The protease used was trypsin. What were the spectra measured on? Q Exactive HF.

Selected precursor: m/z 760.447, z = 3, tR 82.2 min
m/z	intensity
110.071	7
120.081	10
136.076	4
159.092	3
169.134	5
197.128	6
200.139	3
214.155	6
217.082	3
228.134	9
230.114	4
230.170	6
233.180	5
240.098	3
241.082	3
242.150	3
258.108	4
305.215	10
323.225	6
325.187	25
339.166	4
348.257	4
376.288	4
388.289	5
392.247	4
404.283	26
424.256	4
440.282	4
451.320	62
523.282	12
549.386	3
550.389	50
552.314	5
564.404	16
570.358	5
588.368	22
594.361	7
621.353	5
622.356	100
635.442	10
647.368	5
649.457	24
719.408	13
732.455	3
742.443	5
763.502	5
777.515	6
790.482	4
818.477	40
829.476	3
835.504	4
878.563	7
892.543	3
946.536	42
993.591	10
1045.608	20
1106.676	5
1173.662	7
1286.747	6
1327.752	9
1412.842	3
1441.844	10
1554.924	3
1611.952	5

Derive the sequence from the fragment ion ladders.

The precursor m/z of 760.447 at charge 3+ translates to a neutral mass of 2278.319 Da.

Reading the y ions from the C-terminus, with water plus a proton (19.018) as the start:
y1 451.320: +432.302 = K(+304.21)
y2 550.389: +99.069 = V
y3 649.457: +99.068 = V
y4 777.515: +128.058 = Q
y5 878.563: +101.048 = T
y6 993.591: +115.028 = D
y7 1106.676: +113.085 = L/I
Interval from the last y ion to the full peptide (MH+): 1172.65 = an unresolved gap

From a start of one proton (1.007), the b ions read from the N-terminal end:
b1 392.247: +391.240 = S with the terminal +304.21
b2 523.282: +131.035 = M
b3 622.356: +99.074 = V
b4 719.408: +97.052 = P
b5 818.477: +99.069 = V
b6 946.536: +128.059 = Q
b7 1045.608: +99.072 = V
b8 1173.662: +128.054 = Q
b9 1286.747: +113.085 = L/I

Peptide: (+304.21)-SMVPVQVQLDTQVVK(+304.21) | calculated mass: 2278.322 Da. Telling L from I takes more than these masses.

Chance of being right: 99%
Interpreted peaks:
169.134  internal VP-CO
197.128  internal VP
200.139  internal VQ-CO
214.155  internal QL-CO
217.082  internal DT
228.134  internal VQ
230.114  internal TQ
242.150  internal QL
305.215  intact tag
325.187  internal PVQ
392.247  b1+
424.256  internal VPVQ
451.320  y1+
523.282  b2+
550.389  y2+
552.314  internal PVQVQ
594.361  a3+
622.356  b3+
649.457  y3+
719.408  b4+
777.515  y4+
790.482  a5+
818.477  b5+
878.563  y5+
946.536  b6+
993.591  y6+
1045.608  b7+
1106.676  y7+
1173.662  b8+
1286.747  b9+
Looks chimeric with: (+304.21)-VPSPGSSEDDLQEEEQLEQAIK(+304.21) (4+), giving y2+ 564.404, b3+ 588.368, y3+ 635.442, b5+ 742.443, y4+ 763.502, b6+ 829.476, y5+ 892.543